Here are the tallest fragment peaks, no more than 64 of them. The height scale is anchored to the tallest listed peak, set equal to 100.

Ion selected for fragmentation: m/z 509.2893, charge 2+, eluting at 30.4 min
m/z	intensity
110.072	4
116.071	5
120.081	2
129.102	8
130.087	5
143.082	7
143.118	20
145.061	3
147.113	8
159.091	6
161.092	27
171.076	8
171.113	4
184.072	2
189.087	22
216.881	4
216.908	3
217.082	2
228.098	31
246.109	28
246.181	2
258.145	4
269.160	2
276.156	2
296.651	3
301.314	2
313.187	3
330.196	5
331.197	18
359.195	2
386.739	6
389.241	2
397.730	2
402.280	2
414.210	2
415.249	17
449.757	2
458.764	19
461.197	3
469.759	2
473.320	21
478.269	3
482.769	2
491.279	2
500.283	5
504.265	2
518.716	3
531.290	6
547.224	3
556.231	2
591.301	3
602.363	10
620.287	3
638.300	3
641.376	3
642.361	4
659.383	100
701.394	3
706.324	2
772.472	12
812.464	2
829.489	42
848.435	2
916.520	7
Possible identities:
* TSGIGEARVK, 0.99
Formula: C42H76N14O15 | Calculated mass: 1016.5615 Da | Precursor error: +2.5 ppm | Explained intensity: 83% | Cleavages seen: 9 of 9 | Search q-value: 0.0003 | Protein: Syntaxin-binding protein 1 (Stxbp1, O08599) | Location: 268-277 | Precursor neutral mass: 1016.564 Da
Explained peaks:
110.072	4	none
116.071	5	none
120.081	2	none
129.102	8	y1-18
130.087	5	y1-17
143.082	7	none
143.118	20	int(GI-28)
145.061	3	int(SG)
147.113	8	y1
159.091	6	none
161.092	27	a2
171.076	8	b2-18
171.113	4	int(GI)
184.072	2	none
189.087	22	b2
216.881	4	none
216.908	3	none
217.082	2	none
228.098	31	b3-18
246.109	28	b3
246.181	2	y2
258.145	4	int(SGI)
269.160	2	none
276.156	2	none
296.651	3	none
301.314	2	none
313.187	3	none
330.196	5	y6^2
331.197	18	a4
359.195	2	b4
386.739	6	y7^2
389.241	2	none
397.730	2	none
402.280	2	y3
414.210	2	int(GEAR)
415.249	17	y8^2
449.757	2	y9-18^2
458.764	19	y9^2
461.197	3	none
469.759	2	none
473.320	21	y4
478.269	3	none
482.769	2	none
491.279	2	none
500.283	5	parent-18^2
504.265	2	none
518.716	3	none
531.290	6	none
547.224	3	none
556.231	2	none
591.301	3	none
602.363	10	y5
620.287	3	none
638.300	3	none
641.376	3	y6-18
642.361	4	y6-17
659.383	100	y6
701.394	3	none
706.324	2	none
772.472	12	y7
812.464	2	y8-17
829.489	42	y8
848.435	2	none
916.520	7	y9

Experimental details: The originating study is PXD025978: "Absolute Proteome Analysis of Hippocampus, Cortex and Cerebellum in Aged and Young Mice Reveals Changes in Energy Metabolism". This one is from Mus musculus. Conditions of this sample: strain: C57BL/10J; extract: SDS lysate, MED FASP LysC and trypsin digest. Protease: trypsin. These are HCD spectra acquired on Q Exactive HF.